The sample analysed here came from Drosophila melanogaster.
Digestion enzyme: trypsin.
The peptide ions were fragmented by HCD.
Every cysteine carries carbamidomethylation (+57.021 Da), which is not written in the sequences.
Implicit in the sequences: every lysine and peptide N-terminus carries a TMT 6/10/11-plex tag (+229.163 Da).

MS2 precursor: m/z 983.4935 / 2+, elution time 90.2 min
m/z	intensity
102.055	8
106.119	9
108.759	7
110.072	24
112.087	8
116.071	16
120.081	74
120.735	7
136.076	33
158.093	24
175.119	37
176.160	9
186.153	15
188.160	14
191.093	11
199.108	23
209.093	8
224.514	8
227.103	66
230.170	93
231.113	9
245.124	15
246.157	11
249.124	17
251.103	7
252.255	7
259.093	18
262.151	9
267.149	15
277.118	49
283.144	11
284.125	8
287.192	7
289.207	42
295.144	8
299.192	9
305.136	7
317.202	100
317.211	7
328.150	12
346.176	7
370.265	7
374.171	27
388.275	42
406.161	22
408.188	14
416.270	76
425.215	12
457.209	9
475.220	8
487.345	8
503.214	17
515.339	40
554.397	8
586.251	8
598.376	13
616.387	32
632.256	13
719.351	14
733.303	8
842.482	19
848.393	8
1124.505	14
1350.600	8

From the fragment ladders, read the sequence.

The precursor is at m/z 983.4935, its charge is 2+, and its neutral mass is 1964.972 Da.

Here is the y series, read from the C-terminus and starting from water plus a proton (19.018):
y1 175.119: +156.101 = R
y2 262.151: +87.032 = S
y3 425.215: +163.064 = Y
y5 719.351: +294.136 = a gap consistent with F + F
y6 848.393: +129.042 = E
y8 1124.505: +276.112 = possibly E + F (order not shown)
y10 1350.600: +226.095 = possibly E + P (order not shown)
MH+ minus the last y ion: 615.38 = a gap, not read here

The b series is read from the N-terminus and starts from a proton (1.007):
b1 317.202: +316.195 = S with the terminal +229.16
b2 416.270: +99.068 = V
b3 515.339: +99.069 = V
b4 616.387: +101.048 = T
b6 842.482: +226.095 = possibly E + P (order not shown)

Together the steps give SVVT[226.095 Da][276.112 Da]E[294.136 Da]YSR, with each open stretch written as its mass.

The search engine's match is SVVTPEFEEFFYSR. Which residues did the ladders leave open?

PE weighs 226.095, for the gap of 226.095.
FE weighs 276.111, for the gap of 276.112.
FF weighs 294.137, for the gap of 294.136.
The peptide's calculated mass is 1964.972 Da.

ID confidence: 0.99
Marked peaks:
y1: 175.119
y2: 262.151
y3: 425.215
y5: 719.351
y6: 848.393
y8: 1124.505
y10: 1350.600
b1: 317.202
b2: 416.270
b3: 515.339
b4: 616.387
b6: 842.482
y1-NH3: 158.093
y2-NH3: 245.124
y3-NH3: 408.188
b4-H2O: 598.376
a1: 289.207
a2: 388.275
a3: 487.345
int. TP: 199.108
int. PE-H2O: 209.093
int. PE: 227.103
int. EF-CO: 249.124
int. YS: 251.103
int. EE: 259.093
int. FF-CO: 267.149
int. EF: 277.118
int. FF: 295.144
int. TPE: 328.150
int. PEF: 374.171
int. EFE: 406.161
int. TPEF: 475.220
int. PEFE: 503.214
int. PEFEE: 632.256
Imm-E: 102.055
Imm-R-NH3: 112.087
Imm-F: 120.081
Imm-Y: 136.076
tag ion: 230.170